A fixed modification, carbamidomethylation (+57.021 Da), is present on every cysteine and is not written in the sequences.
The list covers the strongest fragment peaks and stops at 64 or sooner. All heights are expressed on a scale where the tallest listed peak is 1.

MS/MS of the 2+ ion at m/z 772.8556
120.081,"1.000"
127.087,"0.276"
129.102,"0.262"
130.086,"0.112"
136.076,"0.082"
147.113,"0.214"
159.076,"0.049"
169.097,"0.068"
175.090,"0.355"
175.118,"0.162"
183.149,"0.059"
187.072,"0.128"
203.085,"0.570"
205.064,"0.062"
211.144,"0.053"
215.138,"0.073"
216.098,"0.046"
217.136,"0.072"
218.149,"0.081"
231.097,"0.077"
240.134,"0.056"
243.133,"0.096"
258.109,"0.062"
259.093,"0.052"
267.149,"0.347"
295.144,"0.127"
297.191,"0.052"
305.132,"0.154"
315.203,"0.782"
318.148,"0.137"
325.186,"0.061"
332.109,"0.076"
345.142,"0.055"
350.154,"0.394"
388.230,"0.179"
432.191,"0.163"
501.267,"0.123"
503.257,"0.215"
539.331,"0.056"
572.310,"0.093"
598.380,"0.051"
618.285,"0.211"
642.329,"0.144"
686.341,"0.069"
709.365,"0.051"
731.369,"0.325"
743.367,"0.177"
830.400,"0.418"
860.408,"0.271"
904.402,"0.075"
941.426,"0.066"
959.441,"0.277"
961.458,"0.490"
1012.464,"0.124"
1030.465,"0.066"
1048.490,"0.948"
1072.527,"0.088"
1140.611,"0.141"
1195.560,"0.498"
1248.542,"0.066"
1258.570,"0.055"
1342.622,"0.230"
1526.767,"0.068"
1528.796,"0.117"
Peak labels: {"175.118": "y1 +R", "388.230": "y3 +NV", "503.257": "y4 +D", "618.285": "y5 +D", "731.369": "y6 +L", "860.408": "y7 +E", "961.458": "y8 +T", "1048.490": "y9 +S", "1195.560": "y10 +F", "1342.622": "y11 +F", "203.085": "b2 +AM", "350.154": "b3 +F", "175.090": "a2", "215.138": "EL-CO internal", "231.097": "TE internal", "243.133": "EL internal", "267.149": "FF-CO internal", "295.144": "FF internal", "120.081": "immonium F"}
Proposed peptide: AMFFSTELDDNVR
Chance of being right: 99%
Formula: C67H101N17O23S | Precursor mass error: -0.7 ppm | Intensity explained: 54% | Bonds covered: 10 of 12 | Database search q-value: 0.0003 | Organism: Brachypodium distachyon

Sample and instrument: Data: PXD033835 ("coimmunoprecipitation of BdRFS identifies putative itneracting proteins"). The biological material was derived from Brachypodium distachyon. Conditions of this sample: material: leaf; health: healthy; extract: co-immunoprecipitation eluate, in-gel trypsin digest. Digestion protease: trypsin. Data were collected on Q Exactive HF. The peak lists were processed by MaxQuant, which moves fragments of known charge to their 1+ m/z.